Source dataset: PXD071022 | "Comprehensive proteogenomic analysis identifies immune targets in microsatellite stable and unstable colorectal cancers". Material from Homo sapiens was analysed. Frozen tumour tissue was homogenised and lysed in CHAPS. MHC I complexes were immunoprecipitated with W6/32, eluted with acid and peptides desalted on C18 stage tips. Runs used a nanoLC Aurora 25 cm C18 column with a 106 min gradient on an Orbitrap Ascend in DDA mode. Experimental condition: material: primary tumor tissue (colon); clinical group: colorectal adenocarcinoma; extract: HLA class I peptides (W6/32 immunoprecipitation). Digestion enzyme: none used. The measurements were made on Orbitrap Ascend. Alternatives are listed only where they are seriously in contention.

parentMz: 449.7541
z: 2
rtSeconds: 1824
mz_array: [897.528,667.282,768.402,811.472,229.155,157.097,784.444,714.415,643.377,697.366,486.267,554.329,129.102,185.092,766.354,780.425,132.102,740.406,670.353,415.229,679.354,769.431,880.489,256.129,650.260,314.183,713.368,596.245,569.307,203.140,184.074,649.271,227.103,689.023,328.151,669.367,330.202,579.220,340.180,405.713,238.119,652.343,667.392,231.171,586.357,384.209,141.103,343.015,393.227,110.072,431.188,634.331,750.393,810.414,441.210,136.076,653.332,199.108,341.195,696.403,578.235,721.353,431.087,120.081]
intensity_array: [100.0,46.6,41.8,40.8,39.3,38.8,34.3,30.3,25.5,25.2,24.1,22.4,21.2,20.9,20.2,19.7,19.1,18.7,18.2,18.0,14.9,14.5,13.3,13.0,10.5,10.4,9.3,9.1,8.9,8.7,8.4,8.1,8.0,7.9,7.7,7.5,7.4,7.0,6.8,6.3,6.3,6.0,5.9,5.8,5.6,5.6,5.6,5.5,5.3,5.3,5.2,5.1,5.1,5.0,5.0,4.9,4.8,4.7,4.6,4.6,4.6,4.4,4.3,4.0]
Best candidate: SPAGGAKTPL
Match confidence: 99%
Mods: none | Chemical formula: C39H67N11O13 | Calculated monoisotopic mass: 897.4920 Da | Mass error: +1.9 ppm | Cleavages seen: 8 of 9 | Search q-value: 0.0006 | Order not shown by the fragments: G5-A6
Peak annotations:
m/z 132.102: y1
m/z 157.097: a2
m/z 185.092: b2
m/z 229.155: y2
m/z 238.119: b3-18
m/z 256.129: b3
m/z 314.183: int. GGAK
m/z 330.202: y3
m/z 384.209: b9^2
m/z 441.210: b6
m/z 569.307: b7
m/z 586.357: y6
m/z 643.377: y7
m/z 652.343: b8-18
m/z 653.332: b8-17
m/z 670.353: b8
m/z 696.403: y8-18
m/z 714.415: y8
m/z 811.472: y9